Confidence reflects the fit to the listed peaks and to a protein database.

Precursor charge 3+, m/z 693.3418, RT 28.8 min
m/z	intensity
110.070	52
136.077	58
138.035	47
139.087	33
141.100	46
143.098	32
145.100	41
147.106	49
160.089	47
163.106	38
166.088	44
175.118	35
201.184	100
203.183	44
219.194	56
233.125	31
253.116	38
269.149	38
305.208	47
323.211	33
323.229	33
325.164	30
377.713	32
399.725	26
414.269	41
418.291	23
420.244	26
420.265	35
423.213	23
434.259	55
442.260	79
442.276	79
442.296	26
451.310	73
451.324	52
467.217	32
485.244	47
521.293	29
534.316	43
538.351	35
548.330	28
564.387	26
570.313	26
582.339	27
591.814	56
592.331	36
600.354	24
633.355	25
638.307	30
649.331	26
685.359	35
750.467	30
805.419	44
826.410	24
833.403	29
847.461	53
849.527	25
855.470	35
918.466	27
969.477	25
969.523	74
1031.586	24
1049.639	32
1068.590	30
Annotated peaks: 166.088: y1; 253.116: y2; 442.276: b1; 685.359: b4; 399.725: b5^2+; 855.470: b6; 969.523: b7; 1068.590: b8; 591.814: b9^2+; 414.269: a1; 110.070: immonium H
Candidate peptides:
1. [+304.2054]-HAGDLGNVNVGDDGTVSF (confidence 0.99)
Mods: an iTRAQ 8-plex tag on the N-terminus; Precursor error: +0.8 ppm; Bond coverage: 9 of 17; Observed mass: 2077.004 Da; Cleavage: one end was not made by the enzyme; Order not shown by the fragments: A2-D4, V10-V16

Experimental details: organism=Arachis hypogaea. Sample details: run type: fraction series; material: shell; extract: high-pH reversed-phase peptide fraction; itraq channels: mixed treatment conditions. Enzyme used for proteolysis: trypsin. The peptides were measured on TripleTOF 5600.